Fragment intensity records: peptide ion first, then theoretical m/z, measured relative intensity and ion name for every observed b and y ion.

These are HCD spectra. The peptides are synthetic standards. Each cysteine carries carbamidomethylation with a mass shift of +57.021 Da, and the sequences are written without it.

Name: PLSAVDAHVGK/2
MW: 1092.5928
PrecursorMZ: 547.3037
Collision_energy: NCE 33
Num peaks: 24
147.113 10 y1
204.134 16 y2
211.144 53 b2
298.176 19 b3
303.203 11 y3
363.201 2 y7^2+
369.213 10 b4
396.206 9 b8^2+
398.719 2 y8^2+
440.262 11 y4
442.235 3 y9^2+
468.282 3 b5
474.251 2 b10^2+
498.777 5 y10^2+
511.299 20 y5
583.309 6 b6
626.326 17 y6
654.346 3 b7
725.394 18 y7
791.405 6 b8
796.431 18 y8
883.463 100 y9
890.473 3 b9
996.547 25 y10

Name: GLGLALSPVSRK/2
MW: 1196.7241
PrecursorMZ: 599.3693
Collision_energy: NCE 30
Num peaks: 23
147.113 1 y1
171.113 15 b2
228.134 45 b3
303.214 1 y2
337.203 4 y6^2+
341.218 15 b4
390.246 4 y3
393.745 3 y7^2+
412.255 26 b5
429.264 18 y8^2+
485.806 11 y9^2+
489.314 1 y4
514.317 38 y10^2+
525.340 10 b6
570.859 3 y11^2+
586.367 75 y5
612.372 5 b7
673.399 100 y6
786.483 82 y7
857.520 93 y8
970.604 4 y9
1027.626 20 y10
1051.626 2 b11

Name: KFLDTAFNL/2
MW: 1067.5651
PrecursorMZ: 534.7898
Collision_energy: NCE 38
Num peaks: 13
132.102 58 y1
246.145 34 y2
276.171 16 b2
303.168 1 b5^2+
389.255 31 b3
393.213 2 y3
464.250 1 y4
469.243 1 b8^2+
504.282 41 b4
605.329 30 b5
676.366 100 b6
823.435 26 b7
937.478 7 b8

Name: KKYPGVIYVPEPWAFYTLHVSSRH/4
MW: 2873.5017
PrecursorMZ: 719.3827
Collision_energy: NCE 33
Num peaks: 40
129.102 19 b2^2+
156.077 35 y1
200.109 3 y3^2+
257.197 4 b2
293.159 2 y5^2+
312.178 2 y2
337.205 3 b6^2+
361.688 6 y6^2+
393.747 11 b7^2+
399.210 4 y3
418.230 2 y7^2+
420.261 10 b3
468.754 3 y8^2+
475.279 15 b8^2+
486.242 26 y4
524.813 9 b9^2+
534.272 26 y13^3+
550.286 8 y9^2+
574.335 2 b5
585.310 24 y5
609.637 5 y15^3+
623.820 11 y10^2+
637.861 1 b11^2+
659.339 26 y11^2+
673.403 19 b6
686.387 2 b12^2+
722.369 27 y6
752.378 15 y12^2+
786.487 16 b7
800.905 100 y13^2+
835.453 12 y7
865.426 5 y14^2+
913.952 31 y15^2+
936.501 17 y8
949.551 18 b8
963.487 4 y16^2+
1048.619 12 b9
1099.564 14 y9
1246.633 11 y10
1317.670 9 y11

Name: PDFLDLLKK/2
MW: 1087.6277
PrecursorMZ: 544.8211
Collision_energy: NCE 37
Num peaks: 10
147.113 100 y1
213.087 88 b2
275.208 57 y2
360.155 35 b3
501.376 19 y4
588.266 20 b5
616.403 25 y5
729.487 14 y6
876.555 29 y7
991.582 49 y8

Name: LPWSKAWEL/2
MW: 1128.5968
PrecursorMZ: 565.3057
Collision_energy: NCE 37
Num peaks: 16
132.102 70 y1
211.144 39 b2
261.145 13 y2
397.223 8 b3
447.224 17 y3
484.255 8 b4
499.758 15 b8^2+
508.764 53 y8^2+
518.261 4 y4
646.356 38 y5
683.388 10 b6
733.388 100 y6
869.467 7 b7
919.467 69 y7
998.509 5 b8
1016.520 11 y8

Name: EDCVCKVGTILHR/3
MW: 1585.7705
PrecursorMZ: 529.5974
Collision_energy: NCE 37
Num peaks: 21
156.593 4 y2^2+
175.119 50 y1
213.135 2 y3^2+
245.077 4 b2
269.677 5 y4^2+
312.178 27 y2
320.200 3 y5^2+
348.711 2 y6^2+
405.107 8 b3
425.262 59 y3
462.293 7 y8^2+
538.346 27 y4
542.308 20 y9^2+
591.842 6 y10^2+
639.394 19 y5
671.858 5 y11^2+
696.415 100 y6
729.371 3 y12^2+
795.484 52 y7
923.578 12 y8
1083.609 8 y9

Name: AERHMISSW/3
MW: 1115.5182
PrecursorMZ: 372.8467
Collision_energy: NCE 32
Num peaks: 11
205.097 23 y1
247.627 17 b4^2+
292.129 5 y2
313.147 17 b5^2+
357.188 35 b3
369.689 6 b6^2+
413.205 10 b7^2+
494.247 100 b4
625.287 62 b5
738.372 6 b6
825.404 3 b7